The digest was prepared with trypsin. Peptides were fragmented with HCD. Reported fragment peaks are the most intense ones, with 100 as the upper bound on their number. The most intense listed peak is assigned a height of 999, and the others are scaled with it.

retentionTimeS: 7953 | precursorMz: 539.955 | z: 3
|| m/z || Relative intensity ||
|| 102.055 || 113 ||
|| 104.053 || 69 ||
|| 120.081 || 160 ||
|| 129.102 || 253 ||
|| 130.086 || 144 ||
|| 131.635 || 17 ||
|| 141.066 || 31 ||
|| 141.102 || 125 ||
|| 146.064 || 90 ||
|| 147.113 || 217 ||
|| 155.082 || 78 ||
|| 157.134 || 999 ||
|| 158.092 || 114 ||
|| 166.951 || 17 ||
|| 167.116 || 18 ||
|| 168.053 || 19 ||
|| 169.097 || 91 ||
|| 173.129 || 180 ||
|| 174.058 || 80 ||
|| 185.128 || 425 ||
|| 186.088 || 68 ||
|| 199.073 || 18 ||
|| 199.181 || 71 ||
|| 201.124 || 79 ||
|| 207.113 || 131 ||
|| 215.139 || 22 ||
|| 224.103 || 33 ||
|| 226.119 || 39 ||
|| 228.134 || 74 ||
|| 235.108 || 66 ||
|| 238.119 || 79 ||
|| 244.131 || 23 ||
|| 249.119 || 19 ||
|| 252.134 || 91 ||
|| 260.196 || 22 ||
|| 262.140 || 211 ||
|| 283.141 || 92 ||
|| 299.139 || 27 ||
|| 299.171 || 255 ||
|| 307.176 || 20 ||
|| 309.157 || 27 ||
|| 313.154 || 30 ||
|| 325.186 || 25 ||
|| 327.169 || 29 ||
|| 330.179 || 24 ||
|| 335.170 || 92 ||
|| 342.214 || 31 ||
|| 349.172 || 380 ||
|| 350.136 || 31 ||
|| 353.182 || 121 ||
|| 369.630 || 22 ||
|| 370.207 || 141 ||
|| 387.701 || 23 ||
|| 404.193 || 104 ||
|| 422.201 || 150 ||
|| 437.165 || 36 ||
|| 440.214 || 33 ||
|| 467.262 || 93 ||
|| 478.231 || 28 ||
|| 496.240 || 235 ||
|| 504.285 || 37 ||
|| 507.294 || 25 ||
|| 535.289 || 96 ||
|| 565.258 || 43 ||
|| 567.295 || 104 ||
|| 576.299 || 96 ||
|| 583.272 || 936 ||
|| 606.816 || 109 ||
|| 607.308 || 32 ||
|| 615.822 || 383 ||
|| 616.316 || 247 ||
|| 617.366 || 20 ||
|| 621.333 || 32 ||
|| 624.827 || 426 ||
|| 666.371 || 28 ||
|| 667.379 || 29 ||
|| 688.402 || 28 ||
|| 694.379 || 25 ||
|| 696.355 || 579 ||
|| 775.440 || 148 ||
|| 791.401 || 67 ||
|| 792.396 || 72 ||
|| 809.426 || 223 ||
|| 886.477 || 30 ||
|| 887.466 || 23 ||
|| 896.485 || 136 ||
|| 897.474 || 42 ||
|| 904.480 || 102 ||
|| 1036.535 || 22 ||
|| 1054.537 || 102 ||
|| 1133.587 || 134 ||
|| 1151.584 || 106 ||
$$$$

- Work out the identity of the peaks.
  120.081: imm F, 129.102: y1-H2O, 130.086: y1-NH3, 141.102: int AP-CO, 147.113: y1, 155.082: int PG, 157.134: a2, 158.092: int NA-CO, 167.116: b2-H2O, 169.097: int AP, 173.129: int SL-CO, 185.128: b2, 186.088: int NA, 201.124: int SL, 207.113: int SF-CO, 228.134: int LN, 235.108: int SF, 244.131: y2-H2O, 252.134: int PPG, 262.140: y2, 283.141: int NAP, 299.171: b3, 342.214: a4, 349.172: y3, 350.136: int FSD, 353.182: b4-NH3, 370.207: b4, 437.165: int SFSD, 440.214: int PPGTS, 467.262: b5, 478.231: y4-H2O, 496.240: y4, 565.258: y5-H2O, 567.295: y11-H2O 2+, 576.299: y11 2+, 583.272: y5, 615.822: y12-H2O 2+, 616.316: y12-NH3 2+, 621.333: b7, 624.827: y12 2+, 696.355: y6, 791.401: b9-H2O, 792.396: b9-NH3, 809.426: precursor 2+, 904.480: b10-H2O, 1036.535: y10-H2O, 1054.537: y10, 1133.587: y11-H2O, 1151.584: y11

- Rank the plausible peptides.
  ALNAPPGTSLISFSDK
Probability: 99%

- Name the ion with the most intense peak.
  The ion a2 accounts for m/z 157.134: the first 2 residues (AL), charge 1+, minus CO.

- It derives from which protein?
  Alanine--glyoxylate aminotransferase (AGXT, P21549), residues 210 to 225.

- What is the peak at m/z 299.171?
  Peak at m/z 299.171, assigned b3: the first 3 residues (ALN), charge 1+.

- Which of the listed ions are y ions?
  y1, y2, y3, y4, y5, y6, y10, y11 and y12.